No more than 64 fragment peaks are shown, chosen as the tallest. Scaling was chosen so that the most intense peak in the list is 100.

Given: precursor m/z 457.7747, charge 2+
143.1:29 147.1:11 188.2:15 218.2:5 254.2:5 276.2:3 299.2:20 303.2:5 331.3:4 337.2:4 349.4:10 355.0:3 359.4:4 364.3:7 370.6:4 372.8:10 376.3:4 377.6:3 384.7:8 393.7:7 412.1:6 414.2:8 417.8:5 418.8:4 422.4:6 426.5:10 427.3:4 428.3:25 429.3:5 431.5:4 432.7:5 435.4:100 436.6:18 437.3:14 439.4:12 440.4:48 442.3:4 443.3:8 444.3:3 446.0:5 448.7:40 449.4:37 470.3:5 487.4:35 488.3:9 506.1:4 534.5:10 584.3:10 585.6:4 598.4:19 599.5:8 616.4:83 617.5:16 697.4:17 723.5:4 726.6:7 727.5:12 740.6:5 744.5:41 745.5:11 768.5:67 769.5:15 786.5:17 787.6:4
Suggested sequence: [Carbamidomethyl]-LQERLAK (probable, 85%); none of these (unlikely, 15%)
Formula: C39H71N13O12 | Share of listed intensity explained: 54% | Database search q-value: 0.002 | From protein: Chaperonin GroEL (groEL, P28598) | Organism: Bacillus subtilis | Measured neutral mass: 913.535 Da
Fragment annotation: a1 at 143.1 | y1 at 147.1 | y2 at 218.2 | b2 at 299.2 | y3 at 331.3 | b5++ at 349.4 | y6++ at 372.8 | b3 at 428.3 | b3 M+1 at 429.3 | precursor-H2O++ at 448.7 | y4-NH3 at 470.3 | y4 at 487.4 | y4 M+1 at 488.3 | b4 at 584.3 | y5-H2O at 598.4 | y5-H2O M+1 at 599.5 | y5 at 616.4 | y5 M+1 at 617.5 | b5 at 697.4 | y6-NH3 at 727.5 | y6 at 744.5 | y6 M+1 at 745.5 | b6 at 768.5 | b6 M+1 at 769.5

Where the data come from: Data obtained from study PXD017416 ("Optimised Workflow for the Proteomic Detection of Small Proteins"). The analysed material came from Bacillus subtilis subsp. subtilis str. 168. The sample: strain: 168 trp+; material: cells; extract: Lys-C digest; method: LTQ Orbitrap Elite, CID. Precursors were fragmented using CID. Expect fragment mass errors of up to 0.5 m/z.